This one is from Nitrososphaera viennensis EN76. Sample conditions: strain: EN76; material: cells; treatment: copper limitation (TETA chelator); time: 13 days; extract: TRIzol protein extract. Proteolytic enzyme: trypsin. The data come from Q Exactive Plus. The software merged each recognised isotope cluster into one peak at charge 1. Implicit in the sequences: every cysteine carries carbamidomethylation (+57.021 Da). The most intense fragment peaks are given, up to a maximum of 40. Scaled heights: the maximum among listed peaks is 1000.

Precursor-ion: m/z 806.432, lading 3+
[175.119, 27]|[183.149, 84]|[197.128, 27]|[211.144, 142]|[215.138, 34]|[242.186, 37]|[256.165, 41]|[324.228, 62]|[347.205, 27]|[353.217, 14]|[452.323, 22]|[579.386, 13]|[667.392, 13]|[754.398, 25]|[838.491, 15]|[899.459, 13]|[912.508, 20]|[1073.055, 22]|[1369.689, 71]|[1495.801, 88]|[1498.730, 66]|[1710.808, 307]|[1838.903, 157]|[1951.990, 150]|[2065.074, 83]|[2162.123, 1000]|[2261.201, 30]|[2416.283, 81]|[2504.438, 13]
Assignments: 2162.12 y18, 1710.81 y14, 1838.90 y15, 1951.99 y16, 211.14 internal-PL, 183.15 internal-PL-CO, 2065.07 y17, 1369.69 y11, 1498.73 y12, 324.23 internal-PLL, 256.17 b3, 242.19 internal-LK, 2261.20 y19, 197.13 internal-VP, 347.21 y3, 175.12 y1, 754.40 y19^3, 1073.06 y18-NH3^2, 452.32 internal-PLLK, 353.22 b4, 579.39 b6, 899.46 y7
Rank 1: GVVPLLKPDEARNEYFIEATR
Est. probability: 0.99
PTMs: none | Elemental formula: C109H173N29O33 | Theoretical neutral mass: 2416.2751 Da | Share of listed intensity explained: 90% | Cleavages seen: 11 of 20 | From protein: Uncharacterized protein (NVIE_016450, A0A060HRW0) | Residues: 49-69 | Protein's organism: Nitrososphaera viennensis | Stretches of unproven order: G1-V2, P8-D9, A11-E14, Y15-E18, A19-T20